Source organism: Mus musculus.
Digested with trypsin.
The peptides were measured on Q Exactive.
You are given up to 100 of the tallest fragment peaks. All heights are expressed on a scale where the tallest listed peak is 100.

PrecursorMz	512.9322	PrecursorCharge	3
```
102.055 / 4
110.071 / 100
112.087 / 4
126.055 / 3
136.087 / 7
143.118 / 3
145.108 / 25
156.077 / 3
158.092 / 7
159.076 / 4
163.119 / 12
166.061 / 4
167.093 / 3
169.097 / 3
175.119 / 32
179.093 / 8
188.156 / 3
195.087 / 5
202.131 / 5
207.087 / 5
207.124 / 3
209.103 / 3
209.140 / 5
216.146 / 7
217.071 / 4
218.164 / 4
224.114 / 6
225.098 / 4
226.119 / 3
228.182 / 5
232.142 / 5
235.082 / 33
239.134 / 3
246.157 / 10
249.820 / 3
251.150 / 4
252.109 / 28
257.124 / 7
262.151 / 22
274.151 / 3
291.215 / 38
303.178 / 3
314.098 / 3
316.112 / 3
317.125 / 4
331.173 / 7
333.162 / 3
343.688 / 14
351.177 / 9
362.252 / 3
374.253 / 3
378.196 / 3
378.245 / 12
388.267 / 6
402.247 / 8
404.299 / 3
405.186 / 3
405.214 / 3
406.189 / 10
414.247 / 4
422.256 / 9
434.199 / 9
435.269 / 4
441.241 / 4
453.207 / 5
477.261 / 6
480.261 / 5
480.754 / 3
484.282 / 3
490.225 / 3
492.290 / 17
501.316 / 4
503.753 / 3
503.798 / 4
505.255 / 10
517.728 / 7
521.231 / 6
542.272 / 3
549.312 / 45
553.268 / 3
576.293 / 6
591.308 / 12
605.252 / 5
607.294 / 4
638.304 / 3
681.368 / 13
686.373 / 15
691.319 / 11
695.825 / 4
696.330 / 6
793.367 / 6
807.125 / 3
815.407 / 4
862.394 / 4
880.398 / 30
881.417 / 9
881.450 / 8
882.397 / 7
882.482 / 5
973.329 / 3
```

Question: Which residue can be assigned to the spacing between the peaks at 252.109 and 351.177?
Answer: Measured gap 99.068 versus residue mass 99.068: a match to valine (V).

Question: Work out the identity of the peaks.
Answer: y(1) +K(itraq4) at 291.215; y(2) +S at 378.245; y(3) +G at 435.269; y(4) +G at 492.290; y(5) +G at 549.312; y(6) +H at 686.373; y(6)(2+) at 343.688; b(2) +NH at 252.109; b(3) +V at 351.177; b(6) +AGQ at 607.294; b(2)-NH3 at 235.082; b(4)-NH3 at 405.186; a(2) at 224.114; internal-AGQ at 257.124; internal-GQM at 317.125; imm H at 110.071; tag ion at 145.108

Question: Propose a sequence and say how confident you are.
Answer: NHVAGQMLHGGGSK(itraq4)
Probability: 99%

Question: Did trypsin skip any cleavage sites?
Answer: No, none.

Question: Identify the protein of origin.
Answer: Carnitine O-acetyltransferase (Crat, P47934), residues 302 to 315.

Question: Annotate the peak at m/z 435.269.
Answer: The annotation at m/z 435.269 is y(3), which stands for the last 3 residues (GSK), charge 1+.